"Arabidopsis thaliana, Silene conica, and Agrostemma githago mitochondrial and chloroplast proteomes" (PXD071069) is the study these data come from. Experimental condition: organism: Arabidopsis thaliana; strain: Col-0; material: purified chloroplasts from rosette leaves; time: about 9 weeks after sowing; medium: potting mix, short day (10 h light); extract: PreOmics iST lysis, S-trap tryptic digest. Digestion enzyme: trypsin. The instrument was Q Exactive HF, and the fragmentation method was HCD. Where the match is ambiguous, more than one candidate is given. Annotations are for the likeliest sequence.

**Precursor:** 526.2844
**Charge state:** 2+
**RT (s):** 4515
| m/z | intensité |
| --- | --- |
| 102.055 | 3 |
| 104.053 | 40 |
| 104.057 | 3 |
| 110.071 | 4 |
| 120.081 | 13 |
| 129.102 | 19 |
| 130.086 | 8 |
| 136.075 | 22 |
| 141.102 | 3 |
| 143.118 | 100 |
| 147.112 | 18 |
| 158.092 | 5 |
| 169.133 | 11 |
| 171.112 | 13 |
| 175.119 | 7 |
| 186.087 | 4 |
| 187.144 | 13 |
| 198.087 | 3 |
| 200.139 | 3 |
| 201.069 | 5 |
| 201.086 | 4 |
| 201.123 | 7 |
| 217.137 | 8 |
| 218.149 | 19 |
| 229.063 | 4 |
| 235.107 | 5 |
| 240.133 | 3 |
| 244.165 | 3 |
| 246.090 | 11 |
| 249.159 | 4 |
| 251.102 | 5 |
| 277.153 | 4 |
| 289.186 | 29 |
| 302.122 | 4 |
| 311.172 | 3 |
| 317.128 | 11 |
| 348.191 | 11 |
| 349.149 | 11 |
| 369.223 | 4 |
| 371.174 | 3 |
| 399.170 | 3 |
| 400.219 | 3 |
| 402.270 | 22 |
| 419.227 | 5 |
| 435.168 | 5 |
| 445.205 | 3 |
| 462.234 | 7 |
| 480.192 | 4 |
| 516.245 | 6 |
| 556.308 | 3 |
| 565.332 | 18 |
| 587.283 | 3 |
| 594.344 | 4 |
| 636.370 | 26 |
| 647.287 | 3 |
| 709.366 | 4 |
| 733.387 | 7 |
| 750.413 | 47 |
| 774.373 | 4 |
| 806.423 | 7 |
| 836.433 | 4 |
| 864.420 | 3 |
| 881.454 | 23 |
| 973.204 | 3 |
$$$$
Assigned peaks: 147.112 y1 +K, 218.149 y2 +A, 289.186 y3 +A, 402.270 y4 +L, 565.332 y5 +Y, 636.370 y6 +A, 750.413 y7 +N, 881.454 y8 +M, 171.112 b2 +GL, 129.102 y1-H2O, 130.086 y1-NH3, 200.139 y2-H2O, 201.123 y2-NH3, 733.387 y7-NH3, 864.420 y8-NH3, 399.170 b4-NH3, 143.118 a2, 158.092 int. NA-CO, 186.087 int. NA, 235.107 int. AY, 246.090 int. MN, 249.159 int. YL-CO, 277.153 int. YL, 317.128 int. MNA, 348.191 int. AYL, 349.149 int. NAY, 419.227 int. AYLA, 462.234 int. NAYL, 480.192 int. MNAY, 104.053 immonium M, 136.075 immonium Y
Possible sequences:
  GLMNAYLAAK [high]
Modified residues: none; Elemental formula: C47H78N12O13S; Monoisotopic mass: 1050.5532 Da; Share of listed intensity explained: 77%; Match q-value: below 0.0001; Stretches of unproven order: G1-L2